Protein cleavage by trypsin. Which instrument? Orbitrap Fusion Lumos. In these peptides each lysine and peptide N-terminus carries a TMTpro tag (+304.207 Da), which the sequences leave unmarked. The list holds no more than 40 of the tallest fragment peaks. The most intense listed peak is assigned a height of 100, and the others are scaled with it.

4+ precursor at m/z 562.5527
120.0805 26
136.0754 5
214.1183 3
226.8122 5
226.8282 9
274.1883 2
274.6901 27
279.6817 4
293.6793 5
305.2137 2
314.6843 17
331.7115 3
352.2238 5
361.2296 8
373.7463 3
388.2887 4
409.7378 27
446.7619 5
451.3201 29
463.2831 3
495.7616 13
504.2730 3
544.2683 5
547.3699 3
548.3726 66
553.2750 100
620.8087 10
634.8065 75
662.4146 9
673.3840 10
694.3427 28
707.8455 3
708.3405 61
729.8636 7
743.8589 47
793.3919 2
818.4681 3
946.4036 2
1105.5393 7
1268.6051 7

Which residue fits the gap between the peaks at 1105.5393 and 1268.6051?
Measured gap 163.0658 versus residue mass 163.0633: a match to tyrosine (Y).

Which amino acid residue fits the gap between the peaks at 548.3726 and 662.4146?
Between the peaks lies a gap of 114.0420, matching asparagine (N), for which the residue mass is 114.0429.

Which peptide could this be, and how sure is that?
RLEN(+0.98)GDDYFAVNPK (confident)

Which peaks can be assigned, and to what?
120.08,imm. F
136.08,imm. Y
214.12,int(VN)
274.69,y2²⁺
305.21,intact tag
331.71,y3²⁺
352.22,b3²⁺
409.74,b4²⁺
451.32,y1
495.76,b6²⁺
544.27,b7-H2O²⁺
548.37,y2
553.28,b7²⁺
634.81,b8²⁺
662.41,y3
708.34,b9²⁺
743.86,b10²⁺
793.39,b11²⁺
818.47,b4
1105.54,b7
1268.61,b8